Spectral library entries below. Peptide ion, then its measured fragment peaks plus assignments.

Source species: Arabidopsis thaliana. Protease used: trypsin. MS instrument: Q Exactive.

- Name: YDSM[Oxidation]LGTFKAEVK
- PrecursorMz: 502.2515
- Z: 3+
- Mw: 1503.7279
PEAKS
487.266|29.27;
574.352|29.81 <y5>;
581.825|35.38 <y11-CH4SO^2+>;
586.333|31.52;
613.829|47.17 <y11^2+>;
630.352|75.88;
634.317|15.22;
639.349|58.50;
642.344|17.61;
648.339|24.87;
662.338|13.89 <y12-H2O^2+>;
685.401|55.27;
721.424|18.71 <y6>;
733.391|12.09;
747.409|20.09;
784.474|34.84;
822.472|17.49 <y7>;
879.496|100.00 <y8>;
921.533|27.73;
992.581|61.28 <y9>
ID confidence: 99%

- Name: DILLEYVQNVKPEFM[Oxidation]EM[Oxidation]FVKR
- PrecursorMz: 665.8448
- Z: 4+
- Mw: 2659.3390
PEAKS
406.198|12.61 <internal LEY>;
540.225|9.74;
578.298|11.79;
599.969|12.65;
605.641|10.42 <y14^3+>;
610.369|9.13;
617.659|3.48;
638.660|9.89 <y15^3+>;
641.320|18.81 <y10-CH4SO^2+>;
673.320|30.32 <y10^2+>;
689.418|8.26;
693.021|14.42 <y16^3+>;
696.378|6.24 <y5>;
705.372|22.58 <y11-CH4SO^2+>;
708.686|11.51;
714.699|10.25;
730.020|17.03;
736.027|15.59 <y17^3+>;
737.372|33.50 <y11^2+>;
773.726|5.20 <y18^3+>;
786.896|11.53 <y12^2+>;
811.920|22.84 <y13-CH4SO^2+>;
825.433|6.88 <y6>;
835.426|10.30;
843.931|46.12 <y13^2+>;
852.482|8.86;
867.448|36.08;
875.953|32.25 <y14-CH4SO^2+>;
899.442|41.53 <y14-NH3^2+>;
907.949|54.64 <y14^2+>;
925.489|25.22 <y15-CH4SO^2+>;
957.489|39.21 <y15^2+>;
969.396|20.58;
1007.021|30.83 <y16-CH4SO^2+>;
1039.021|47.68 <y16^2+>;
1071.540|27.76 <b9-NH3>;
1080.433|17.91;
1097.453|25.15;
1103.536|31.76 <y17^2+>;
1217.636|40.53;
1281.635|97.12 <y10-CH4SO>;
1345.633|100.00 <y10>
ID confidence: 99%